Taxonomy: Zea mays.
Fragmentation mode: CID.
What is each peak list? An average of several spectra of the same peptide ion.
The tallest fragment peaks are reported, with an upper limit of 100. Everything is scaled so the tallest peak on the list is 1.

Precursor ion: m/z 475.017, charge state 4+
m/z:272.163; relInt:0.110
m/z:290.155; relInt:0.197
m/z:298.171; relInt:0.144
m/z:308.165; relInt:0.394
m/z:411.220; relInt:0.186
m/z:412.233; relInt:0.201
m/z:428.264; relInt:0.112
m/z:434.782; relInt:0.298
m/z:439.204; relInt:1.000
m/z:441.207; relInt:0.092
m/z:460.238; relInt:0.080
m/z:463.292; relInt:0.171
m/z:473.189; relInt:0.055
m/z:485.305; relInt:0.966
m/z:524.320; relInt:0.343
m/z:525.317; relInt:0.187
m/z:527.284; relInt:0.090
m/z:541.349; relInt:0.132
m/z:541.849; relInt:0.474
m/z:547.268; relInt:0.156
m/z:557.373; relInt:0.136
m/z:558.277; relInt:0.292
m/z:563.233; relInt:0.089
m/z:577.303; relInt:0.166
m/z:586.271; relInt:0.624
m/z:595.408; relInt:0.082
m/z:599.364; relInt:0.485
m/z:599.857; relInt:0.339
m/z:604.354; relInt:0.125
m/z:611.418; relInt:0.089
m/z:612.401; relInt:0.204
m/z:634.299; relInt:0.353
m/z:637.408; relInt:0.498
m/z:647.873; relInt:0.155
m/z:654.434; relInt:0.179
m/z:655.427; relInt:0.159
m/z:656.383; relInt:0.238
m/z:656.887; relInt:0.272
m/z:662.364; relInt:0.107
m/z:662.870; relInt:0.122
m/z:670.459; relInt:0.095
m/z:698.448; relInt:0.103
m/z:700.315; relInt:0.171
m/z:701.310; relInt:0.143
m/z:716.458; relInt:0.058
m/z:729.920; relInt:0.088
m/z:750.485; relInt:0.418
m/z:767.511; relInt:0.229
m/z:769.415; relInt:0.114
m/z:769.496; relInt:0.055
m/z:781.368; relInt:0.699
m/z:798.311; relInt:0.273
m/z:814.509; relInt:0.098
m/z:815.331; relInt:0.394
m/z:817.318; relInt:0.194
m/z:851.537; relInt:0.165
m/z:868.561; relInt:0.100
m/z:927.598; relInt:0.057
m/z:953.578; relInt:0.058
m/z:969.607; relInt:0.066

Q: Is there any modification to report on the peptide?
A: None to report.

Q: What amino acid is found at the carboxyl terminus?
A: Arginine, symbol R.

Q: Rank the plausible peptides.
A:
  HGIMFNDITTLLLRPR	0.99

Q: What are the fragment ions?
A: 272.163: y2; 290.155: b3-H2O; 308.165: b3; 428.264: y3; 434.782: y7^2; 439.204: b4; 485.305: y8^2; 524.320: y4-NH3; 525.317: y4-NH3+i; 541.349: y4; 541.849: y9^2; 558.277: a5; 586.271: b5; 599.364: y10^2; 599.857: y10^2+i; 637.408: y5-NH3; 647.873: y11-NH3^2; 654.434: y5; 656.383: y11^2; 656.887: y11^2+i; 700.315: b6; 701.310: b6+i; 729.920: y12^2; 750.485: y6-NH3; 767.511: y6; 798.311: b7-NH3; 815.331: b7; 851.537: y7-NH3; 868.561: y7; 969.607: y8

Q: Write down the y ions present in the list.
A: y2, y3, y4, y5, y6, y7, y8, y9, y10, y11 and y12.